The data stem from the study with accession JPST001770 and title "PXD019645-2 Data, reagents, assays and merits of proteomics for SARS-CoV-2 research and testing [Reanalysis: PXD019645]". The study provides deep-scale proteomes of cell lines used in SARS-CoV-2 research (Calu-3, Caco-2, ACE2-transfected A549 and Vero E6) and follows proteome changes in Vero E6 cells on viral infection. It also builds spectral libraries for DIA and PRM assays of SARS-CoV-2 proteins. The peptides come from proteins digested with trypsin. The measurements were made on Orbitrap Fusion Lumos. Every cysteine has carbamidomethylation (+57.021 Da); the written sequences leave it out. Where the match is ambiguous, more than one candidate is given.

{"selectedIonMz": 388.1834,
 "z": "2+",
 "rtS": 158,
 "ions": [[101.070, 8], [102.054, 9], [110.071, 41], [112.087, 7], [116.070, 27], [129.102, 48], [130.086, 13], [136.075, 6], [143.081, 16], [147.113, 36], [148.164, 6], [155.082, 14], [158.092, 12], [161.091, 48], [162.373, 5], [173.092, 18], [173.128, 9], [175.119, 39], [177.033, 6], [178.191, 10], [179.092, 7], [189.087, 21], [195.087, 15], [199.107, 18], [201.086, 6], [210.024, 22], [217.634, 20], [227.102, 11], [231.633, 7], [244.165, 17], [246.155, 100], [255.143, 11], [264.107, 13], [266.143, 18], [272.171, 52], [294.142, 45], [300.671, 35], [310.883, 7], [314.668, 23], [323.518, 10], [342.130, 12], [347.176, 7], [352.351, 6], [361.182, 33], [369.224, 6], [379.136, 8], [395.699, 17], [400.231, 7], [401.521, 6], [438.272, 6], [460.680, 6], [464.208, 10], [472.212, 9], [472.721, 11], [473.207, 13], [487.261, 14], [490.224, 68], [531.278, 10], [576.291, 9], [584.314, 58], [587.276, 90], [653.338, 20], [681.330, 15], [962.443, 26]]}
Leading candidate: TSPEDAR
Match probability: 98%
Modified residues: none | Chemical formula: C30H50N10O14 | Explained intensity: 38% | Backbone bonds with an ion: 5 of 6 | Order not shown by the fragments: T1-S2
Ion assignments: 246.155 [y2], 587.276 [y5], 490.224 [y4], 161.091 [a2], 294.142 [y5++], 175.119 [y1], 361.182 [y3], 189.087 [b2], 158.092 [y1-NH3], 342.130 [int. PED], 102.054 [Imm-E], 472.212 [y4-H2O], 112.087 [Imm-R-NH3]